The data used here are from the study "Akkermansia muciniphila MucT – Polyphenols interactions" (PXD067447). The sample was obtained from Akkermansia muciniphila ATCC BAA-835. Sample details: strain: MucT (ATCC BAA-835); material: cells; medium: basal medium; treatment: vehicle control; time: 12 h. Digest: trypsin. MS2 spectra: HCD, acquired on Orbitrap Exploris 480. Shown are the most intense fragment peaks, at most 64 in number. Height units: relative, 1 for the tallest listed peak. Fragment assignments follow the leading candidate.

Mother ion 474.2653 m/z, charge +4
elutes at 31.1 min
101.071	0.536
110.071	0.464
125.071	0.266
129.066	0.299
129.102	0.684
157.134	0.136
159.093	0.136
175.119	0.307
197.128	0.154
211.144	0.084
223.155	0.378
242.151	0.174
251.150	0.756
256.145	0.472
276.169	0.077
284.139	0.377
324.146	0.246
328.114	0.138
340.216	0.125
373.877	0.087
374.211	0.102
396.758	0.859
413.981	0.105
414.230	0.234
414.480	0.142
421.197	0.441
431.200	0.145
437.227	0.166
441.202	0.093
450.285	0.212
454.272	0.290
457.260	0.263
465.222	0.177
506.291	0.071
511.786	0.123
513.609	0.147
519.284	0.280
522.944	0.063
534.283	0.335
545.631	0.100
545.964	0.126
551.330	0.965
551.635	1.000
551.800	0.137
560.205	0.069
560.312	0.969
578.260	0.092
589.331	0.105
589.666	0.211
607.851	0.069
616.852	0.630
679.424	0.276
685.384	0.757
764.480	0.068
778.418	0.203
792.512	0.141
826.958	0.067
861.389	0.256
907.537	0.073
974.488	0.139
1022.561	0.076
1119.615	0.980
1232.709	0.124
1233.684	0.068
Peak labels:
101.071 a2
110.071 imm H
129.066 b2
159.093 imm W
175.119 y1
211.144 internal LP
223.155 internal HL-CO
242.151 b3
251.150 internal HL
256.145 internal PW-CO
276.169 y4(2+)
284.139 internal PW
324.146 internal WH
328.114 internal PDD
340.216 y5(2+)
373.877 y9(3+)
374.211 y9(3+) isotope
396.758 y6(2+)
413.981 y13(4+)
421.197 internal PWH
437.227 internal WHL
441.202 internal LPDD
450.285 y3
454.272 y7(2+)
457.260 y11(3+)
511.786 y8(2+)
519.284 y12(3+)
534.283 internal LPWH
551.330 y4
551.635 y13(3+)
551.800 y9-NH3(2+)
560.312 y9(2+)
589.331 y14(3+)
589.666 y14(3+) isotope
607.851 y10-H2O(2+)
616.852 y10(2+)
679.424 y5
685.384 y11(2+)
778.418 y12(2+)
792.512 y6
907.537 y7
1022.561 y8
1119.615 y9
1232.709 y10
Best match: GALPWHLPDDLKTFKR
Conf.: 0.99
Modifications: none
Formula: C89H136N24O22
Monoisotopic mass: 1893.0261 Da
Error: +3.2 ppm
Matched intensity: 82%
Protein: Dihydrofolate reductase (Amuc_2031, B2UP70)
Location: 23-38
Organism: Akkermansia muciniphila
Measured neutral mass: 1893.032 Da
Residues whose order the peaks leave open: G1-A2, F14-K15